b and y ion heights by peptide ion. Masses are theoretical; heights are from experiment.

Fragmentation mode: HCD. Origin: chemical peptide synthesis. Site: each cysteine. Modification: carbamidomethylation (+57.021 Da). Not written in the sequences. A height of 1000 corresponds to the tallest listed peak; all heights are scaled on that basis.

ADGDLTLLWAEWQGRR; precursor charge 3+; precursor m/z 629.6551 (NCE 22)
#1 187.071 : 230 <b2>
#2 244.093 : 40 <b3>
#3 359.120 : 70 <b4>
#4 451.733 : 30 <y7(2+)>
#5 472.204 : 50 <b5>
#6 544.773 : 100 <y8(2+)>
#7 601.315 : 160 <y9(2+)>
#8 657.857 : 190 <y10(2+)>
#9 708.381 : 620 <y11(2+)>
#10 764.923 : 400 <y12(2+)>
#11 822.436 : 120 <y13(2+)>
#12 850.947 : 1000 <y14(2+)>
#13 908.460 : 280 <y15(2+)>

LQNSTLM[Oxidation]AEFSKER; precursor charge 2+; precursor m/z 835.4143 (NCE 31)
#1 175.119 : 292 <y1>
#2 242.150 : 1000 <b2>
#3 304.162 : 125 <y2>
#4 356.193 : 208 <b3>
#5 432.257 : 83 <y3>
#6 443.225 : 125 <b4>
#7 519.289 : 208 <y4>
#8 614.306 : 42 <y10(2+)>
#9 657.822 : 125 <y11(2+)>
#10 666.357 : 375 <y5>
#11 714.843 : 542 <y12(2+)>
#12 778.872 : 167 <y13(2+)>
#13 795.400 : 458 <y6>
#14 866.437 : 625 <y7>
#15 1013.472 : 458 <y8>
#16 1126.556 : 417 <y9>
#17 1227.604 : 250 <y10>
#18 1314.636 : 208 <y11>
#19 1366.667 : 42 <b12>
#20 1428.679 : 333 <y12>

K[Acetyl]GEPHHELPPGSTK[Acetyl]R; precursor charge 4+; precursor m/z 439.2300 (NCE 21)
#1 223.640 : 30 <y3(2+)>
#2 228.134 : 80 <b2>
#3 267.156 : 50 <y4(2+)>
#4 324.163 : 50 <b8(3+)>
#5 344.193 : 30 <y6(2+)>
#6 345.224 : 50 <y2>
#7 356.514 : 110 <b9(3+)>
#8 357.177 : 60 <b3>
#9 392.719 : 100 <y7(2+)>
#10 407.872 : 80 <b11(3+)>
#11 429.199 : 110 <b7(2+)>
#12 446.272 : 90 <y3>
#13 485.741 : 1000 <b8(2+)>
#14 533.304 : 130 <y4>
#15 534.267 : 180 <b9(2+)>
#16 590.326 : 220 <y5>
#17 611.304 : 160 <b11(2+)>
#18 687.378 : 140 <y6>
#19 857.390 : 10 <b7>
#20 970.474 : 70 <b8>

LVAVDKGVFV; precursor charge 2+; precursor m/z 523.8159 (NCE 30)
#1 118.086 : 100 <y1>
#2 213.160 : 610 <b2>
#3 265.155 : 170 <y2>
#4 284.197 : 150 <b3>
#5 549.340 : 60 <y5>
#6 664.366 : 180 <y6>
#7 683.409 : 50 <b7>
#8 763.435 : 170 <y7>
#9 782.477 : 130 <b8>
#10 834.472 : 1000 <y8>
#11 929.545 : 50 <b9>
#12 933.540 : 90 <y9>

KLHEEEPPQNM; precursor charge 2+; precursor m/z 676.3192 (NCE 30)
#1 150.058 : 130 <y1>
#2 242.186 : 80 <b2>
#3 264.101 : 560 <y2>
#4 379.245 : 180 <b3>
#5 392.160 : 50 <y3>
#6 432.217 : 440 <b7(2+)>
#7 480.743 : 340 <b8(2+)>
#8 489.213 : 120 <y4>
#9 508.288 : 110 <b4>
#10 544.772 : 580 <b9(2+)>
#11 586.265 : 890 <y5>
#12 601.794 : 440 <b10(2+)>
#13 637.330 : 170 <b5>
#14 715.308 : 30 <y6>
#15 766.373 : 1000 <b6>
#16 844.351 : 20 <y7>
#17 863.426 : 300 <b7>
#18 960.479 : 70 <b8>
#19 1088.537 : 420 <b9>
#20 1110.452 : 50 <y9>
#21 1202.580 : 30 <b10>

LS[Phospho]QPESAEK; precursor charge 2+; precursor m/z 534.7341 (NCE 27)
#1 147.113 : 60 <y1>
#2 276.155 : 20 <y2>
#3 281.090 : 70 <b2>
#4 330.664 : 140 <y6(2+)>
#5 347.193 : 20 <y3>
#6 394.693 : 10 <y7(2+)>
#7 409.148 : 20 <b3>
#8 434.225 : 110 <y4>
#9 563.267 : 30 <y5>
#10 660.320 : 1000 <y6>
#11 788.378 : 80 <y7>
#12 955.377 : 70 <y8>

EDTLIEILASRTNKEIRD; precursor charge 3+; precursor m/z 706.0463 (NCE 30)
#1 134.045 : 290 <y1>
#2 245.077 : 450 <b2>
#3 346.124 : 350 <b3>
#4 403.230 : 110 <y3>
#5 459.209 : 120 <b4>
#6 516.283 : 30 <y8(2+)>
#7 532.273 : 30 <y4>
#8 559.799 : 50 <y9(2+)>
#9 572.293 : 40 <b5>
#10 595.318 : 260 <y10(2+)>
#11 651.860 : 240 <y11(2+)>
#12 708.402 : 300 <y12(2+)>
#13 772.923 : 970 <y13(2+)>
#14 829.465 : 1000 <y14(2+)>
#15 875.458 : 50 <y7>
#16 886.007 : 380 <y15(2+)>
#17 936.531 : 530 <y16(2+)>

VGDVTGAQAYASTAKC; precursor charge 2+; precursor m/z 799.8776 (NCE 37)
#1 157.097 : 110 <b2>
#2 179.048 : 100 <y1>
#3 272.124 : 1000 <b3>
#4 307.143 : 300 <y2>
#5 371.193 : 30 <b4>
#6 378.181 : 130 <y3>
#7 472.240 : 20 <b5>
#8 479.228 : 90 <y4>
#9 566.260 : 160 <y5>
#10 600.299 : 20 <b7>
#11 637.297 : 130 <y6>
#12 750.343 : 10 <y15(2+)>
#13 799.394 : 10 <b9>
#14 800.361 : 70 <y7>
#15 871.398 : 70 <y8>
#16 999.456 : 30 <y9>
#17 1070.494 : 20 <y10>
#18 1127.515 : 70 <y11>
#19 1228.563 : 60 <y12>

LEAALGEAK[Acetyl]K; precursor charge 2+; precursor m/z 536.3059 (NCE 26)
#1 147.113 : 60 <y1>
#2 243.134 : 870 <b2>
#3 314.171 : 380 <b3>
#4 317.218 : 70 <y2>
#5 344.205 : 60 <y6(2+)>
#6 379.724 : 10 <y7(2+)>
#7 385.208 : 320 <b4>
#8 388.255 : 100 <y3>
#9 415.243 : 50 <y8(2+)>
#10 479.764 : 20 <y9(2+)>
#11 498.292 : 100 <b5>
#12 517.298 : 80 <y4>
#13 555.314 : 10 <b6>
#14 574.320 : 900 <y5>
#15 684.356 : 10 <b7>
#16 687.404 : 480 <y6>
#17 758.441 : 330 <y7>
#18 829.478 : 1000 <y8>
#19 925.499 : 20 <b9>
#20 958.520 : 110 <y9>

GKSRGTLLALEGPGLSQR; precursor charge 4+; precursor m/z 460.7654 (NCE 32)
#1 175.119 : 200 <y1>
#2 186.124 : 30 <b2>
#3 195.608 : 30 <y3(2+)>
#4 252.150 : 20 <y4(2+)>
#5 303.178 : 100 <y2>
#6 329.188 : 920 <y6(2+)>
#7 350.709 : 60 <b7(2+)>
#8 357.698 : 150 <y7(2+)>
#9 390.210 : 890 <y3>
#10 407.251 : 200 <b8(2+)>
#11 442.769 : 830 <b9(2+)>
#12 484.284 : 20 <b15(3+)>
#13 486.278 : 30 <b5>
#14 499.311 : 500 <b10(2+)>
#15 503.294 : 320 <y4>
#16 513.295 : 30 <b16(3+)>
#17 560.315 : 1000 <y5>
#18 563.833 : 100 <b11(2+)>
#19 570.822 : 20 <y11(2+)>
#20 587.326 : 20 <b6>
#21 592.343 : 200 <b12(2+)>
#22 627.364 : 10 <y12(2+)>
#23 657.368 : 230 <y6>
#24 669.380 : 50 <b14(2+)>
#25 700.410 : 70 <b7>
#26 714.389 : 180 <y7>
#27 813.494 : 90 <b8>
#28 843.432 : 30 <y8>
#29 884.531 : 210 <b9>
#30 997.615 : 30 <b10>
#31 1126.658 : 10 <b11>
#32 1183.679 : 10 <b12>

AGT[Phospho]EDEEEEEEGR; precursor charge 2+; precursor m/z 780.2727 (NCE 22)
#1 232.140 : 610 <y2>
#2 310.080 : 170 <b3>
#3 361.183 : 400 <y3>
#4 439.122 : 290 <b4>
#5 490.226 : 480 <y4>
#6 554.149 : 330 <b5>
#7 619.268 : 680 <y5>
#8 683.192 : 130 <b6>
#9 748.311 : 830 <y6>
#10 812.235 : 180 <b7>
#11 877.353 : 780 <y7>
#12 941.277 : 250 <b8>
#13 1006.396 : 640 <y8>
#14 1070.320 : 210 <b9>
#15 1121.423 : 1000 <y9>
#16 1199.362 : 180 <b10>
#17 1250.465 : 250 <y10>
#18 1328.405 : 230 <b11>

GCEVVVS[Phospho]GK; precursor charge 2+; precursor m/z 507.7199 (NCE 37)
#1 147.113 : 210 <y1>
#2 204.134 : 150 <y2>
#3 218.059 : 1000 <b2>
#4 347.102 : 520 <b3>
#5 371.133 : 180 <y3>
#6 446.170 : 100 <b4>
#7 470.201 : 40 <y4>
#8 569.269 : 150 <y5>
#9 668.338 : 130 <y6>
#10 797.380 : 50 <y7>

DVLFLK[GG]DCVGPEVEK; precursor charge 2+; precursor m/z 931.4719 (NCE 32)
#1 147.113 : 100 <y1>
#2 215.103 : 830 <b2>
#3 276.155 : 180 <y2>
#4 328.187 : 1000 <b3>
#5 375.224 : 180 <y3>
#6 475.255 : 310 <b4>
#7 588.339 : 60 <b5>
#8 601.319 : 320 <y5>
#9 637.806 : 120 <y10(2+)>
#10 658.341 : 890 <y6>
#11 694.348 : 110 <y11(2+)>
#12 757.409 : 160 <y7>
#13 767.882 : 80 <y12(2+)>
#14 824.424 : 30 <y13(2+)>
#15 830.477 : 40 <b6>
#16 917.440 : 340 <y8>
#17 945.504 : 20 <b7>
#18 1032.467 : 630 <y9>
#19 1274.604 : 540 <y10>
#20 1387.689 : 330 <y11>
#21 1534.757 : 150 <y12>